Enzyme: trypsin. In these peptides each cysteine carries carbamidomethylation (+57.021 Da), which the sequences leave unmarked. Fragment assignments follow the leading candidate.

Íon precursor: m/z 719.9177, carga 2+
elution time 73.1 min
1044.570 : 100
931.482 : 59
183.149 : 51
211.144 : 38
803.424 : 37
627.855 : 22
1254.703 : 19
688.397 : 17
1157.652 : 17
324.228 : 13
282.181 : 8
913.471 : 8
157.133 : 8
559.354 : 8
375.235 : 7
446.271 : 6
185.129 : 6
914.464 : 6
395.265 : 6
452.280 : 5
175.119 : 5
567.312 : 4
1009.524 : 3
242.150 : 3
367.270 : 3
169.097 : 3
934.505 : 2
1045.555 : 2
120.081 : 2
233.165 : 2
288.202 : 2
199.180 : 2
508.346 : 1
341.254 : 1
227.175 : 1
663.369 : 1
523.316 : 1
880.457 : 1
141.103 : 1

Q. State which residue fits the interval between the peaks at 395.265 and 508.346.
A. Delta = 113.081; match: leucine or isoleucine (L/I) (residue mass 113.084).

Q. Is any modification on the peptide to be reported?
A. Yes, list deamidation on N7.

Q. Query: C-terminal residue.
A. Arginine, written R.

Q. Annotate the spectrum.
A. 141.10 (AP-CO internal); 157.13 (a2); 169.10 (AP internal); 175.12 (y1); 183.15 (PI-CO internal); 185.13 (b2); 199.18 (IL-CO internal); 211.14 (PI internal); 227.18 (IL internal); 242.15 (LQ internal); 282.18 (b3); 288.20 (y2); 324.23 (PIL internal); 367.27 (a4); 375.24 (y3); 395.27 (b4); 446.27 (y4); 508.35 (b5); 559.35 (y5); 567.31 (PILQN[Deamidated] internal); 627.86 (y11 2+); 663.37 (y12 2+); 688.40 (y6); 803.42 (y7); 913.47 (y8-H2O); 914.46 (y8-NH3); 931.48 (y8); 1044.57 (y9); 1157.65 (y10); 1254.70 (y11)

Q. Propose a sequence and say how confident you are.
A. {"IAPILQN[Deamidated]ELASLR": 0.99}